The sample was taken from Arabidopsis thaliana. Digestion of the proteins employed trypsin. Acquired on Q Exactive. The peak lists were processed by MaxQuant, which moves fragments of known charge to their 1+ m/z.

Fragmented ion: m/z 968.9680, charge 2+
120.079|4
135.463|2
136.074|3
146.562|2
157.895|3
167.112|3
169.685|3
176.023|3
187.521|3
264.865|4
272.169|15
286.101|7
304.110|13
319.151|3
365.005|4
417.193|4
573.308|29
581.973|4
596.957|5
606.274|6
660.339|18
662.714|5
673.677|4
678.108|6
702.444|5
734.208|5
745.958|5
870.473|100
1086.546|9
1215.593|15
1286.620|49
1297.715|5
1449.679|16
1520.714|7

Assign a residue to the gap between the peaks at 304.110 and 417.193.
Observed 113.083, residue mass 113.084, matched to leucine or isoleucine (L/I).

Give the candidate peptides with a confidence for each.
1. SSELAYAETDPISPGFPR	0.99

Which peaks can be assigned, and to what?
m/z 870.473: y8
m/z 1286.620: y12
m/z 573.308: y5
m/z 660.339: y6
m/z 1449.679: y13
m/z 1215.593: y11
m/z 272.169: y2
m/z 304.110: b3
m/z 1086.546: y10
m/z 286.101: b3-H2O
m/z 1520.714: y14
m/z 120.079: imm(F)
m/z 417.193: b4
m/z 136.074: imm(Y)

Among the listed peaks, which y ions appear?
y2, y5, y6, y8, y10, y11, y12, y13 and y14.

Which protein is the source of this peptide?
187-kDa microtubule-associated protein AIR9 (AIR9, F4IIU4), residues 1466 to 1483 (not unique: other genes encoding it, 1).

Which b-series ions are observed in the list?
b3 and b4.

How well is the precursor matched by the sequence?
Theoretical m/z 968.9680; mass error 0.0 ppm.